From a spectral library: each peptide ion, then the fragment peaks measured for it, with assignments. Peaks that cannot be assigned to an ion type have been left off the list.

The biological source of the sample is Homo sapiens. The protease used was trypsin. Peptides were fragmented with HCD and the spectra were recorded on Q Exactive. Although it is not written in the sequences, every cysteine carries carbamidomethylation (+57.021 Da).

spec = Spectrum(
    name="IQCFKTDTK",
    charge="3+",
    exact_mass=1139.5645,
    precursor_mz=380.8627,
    mz=[101.071,101.108,120.081,129.102,130.086,147.113,225.123,230.150,242.150,248.160,276.171,345.177,446.223,450.217,464.235,492.244,505.242,505.736,592.330,739.398,899.424],
    i=[41,47,203,999,301,570,49,135,87,834,105,77,51,86,154,48,281,348,113,156,44],
    ion=["Imm-Q","Imm-K","Imm-F","y1-H2O","y1-NH3","y1","b2-NH3","y2-H2O","b2","y2","internal FK","y3-H2O","y4-H2O","y7(2+)","y4","internal FKTD","y8-H2O(2+)","y8-NH3(2+)","y5","y6","y7"]
)
How sure: almost certain

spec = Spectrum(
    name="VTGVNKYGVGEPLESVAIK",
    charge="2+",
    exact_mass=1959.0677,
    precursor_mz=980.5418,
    mz=[129.102,130.086,147.113,201.123,240.134,243.145,258.144,260.197,329.217,331.233,340.185,357.211,430.302,471.254,517.333,597.321,599.349,722.377,744.400,756.886,762.413,765.890,802.429,819.434,856.511,880.477,918.501,931.001,971.533,972.030,1042.574,1104.566,1141.637,1198.664,1361.728,1489.817,1603.854,1700.886],
    i=[472,189,312,191,215,332,289,287,240,347,206,153,133,132,256,68,162,70,197,69,493,65,180,133,506,150,347,69,121,349,759,456,69,999,953,124,182,63],
    ion=["y1-H2O","y1-NH3","y1","b2","b3-H2O","internal NK","b3","y2","a4","y3","internal EPL","b4","y4","b5","y5","internal PLESVA","b6","b14(2+)","b7-H2O","b15-H2O(2+)","b7","b15(2+)","y15(2+)","b8","y8","y17(2+)","b9","y18(2+)","prec-H2O(2+)","prec-NH3(2+)","y10","b11","y11","y12","y13","y14","y15","b17"]
)
How sure: almost certain

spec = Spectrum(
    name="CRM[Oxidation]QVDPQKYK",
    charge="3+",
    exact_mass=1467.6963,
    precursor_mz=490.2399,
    mz=[101.071,129.102,130.086,136.076,147.113,232.591,296.620,310.176,317.138,332.194,354.213,395.155,403.668,438.271,464.174,469.241,517.276,528.233,566.330,592.232,627.304,663.381,691.300,742.328,778.407,806.327],
    i=[130,999,184,89,305,80,240,113,95,487,93,77,90,148,145,65,192,156,94,400,76,852,69,331,233,346],
    ion=["Imm-Q","y1-H2O","y1-NH3","Imm-Y","y1","b3(2+)","b4(2+)","y2","b2","y5(2+)","internal PQK","b6-NH3(2+)","b6(2+)","y3","b3","internal DPQK","internal PQKY","b4-CH4SO","y4","b4","b5-CH4SO","y5","b5","b6-CH4SO","y6","b6"]
)
How sure: almost certain